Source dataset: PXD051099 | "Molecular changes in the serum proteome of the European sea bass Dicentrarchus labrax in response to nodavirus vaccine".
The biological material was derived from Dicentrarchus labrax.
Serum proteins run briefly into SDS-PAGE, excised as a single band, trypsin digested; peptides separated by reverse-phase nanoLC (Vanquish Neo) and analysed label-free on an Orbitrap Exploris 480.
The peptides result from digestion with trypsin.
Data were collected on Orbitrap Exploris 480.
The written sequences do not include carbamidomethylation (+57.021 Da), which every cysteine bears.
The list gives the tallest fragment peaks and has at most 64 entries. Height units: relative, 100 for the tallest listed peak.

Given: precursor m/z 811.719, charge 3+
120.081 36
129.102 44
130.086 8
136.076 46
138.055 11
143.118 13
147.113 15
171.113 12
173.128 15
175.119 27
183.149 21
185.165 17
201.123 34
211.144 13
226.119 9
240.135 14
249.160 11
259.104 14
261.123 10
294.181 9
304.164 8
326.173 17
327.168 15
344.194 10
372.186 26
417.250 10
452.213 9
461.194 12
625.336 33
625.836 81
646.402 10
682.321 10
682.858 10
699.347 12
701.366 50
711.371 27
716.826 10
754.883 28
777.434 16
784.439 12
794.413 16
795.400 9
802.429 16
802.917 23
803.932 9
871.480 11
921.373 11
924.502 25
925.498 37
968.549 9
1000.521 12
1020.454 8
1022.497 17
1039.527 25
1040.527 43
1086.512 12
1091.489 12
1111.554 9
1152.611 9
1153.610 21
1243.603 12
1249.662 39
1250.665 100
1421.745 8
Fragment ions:
147.113: y1
294.181: y2
701.366: y5
871.480: y7
1000.521: y8
1243.603: y10
921.373: b8
461.194: b8^2
1020.454: b9
1091.489: b10
129.102: y1-18
130.086: y1-17
1111.554: y9-18
120.081: imm(F)
136.076: imm(Y)
Interpretation: CKGLEM[Oxidation]DAVAVNEEGIPYFFK
P(correct): 90%
Formula: C109H165N25O34S2 | Monoisotopic mass: 2432.1392 Da | Bonds covered: 9 of 20 | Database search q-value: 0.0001 | Stretches of unproven order: C1-A8, N12-E13, G15-I16, P17-F19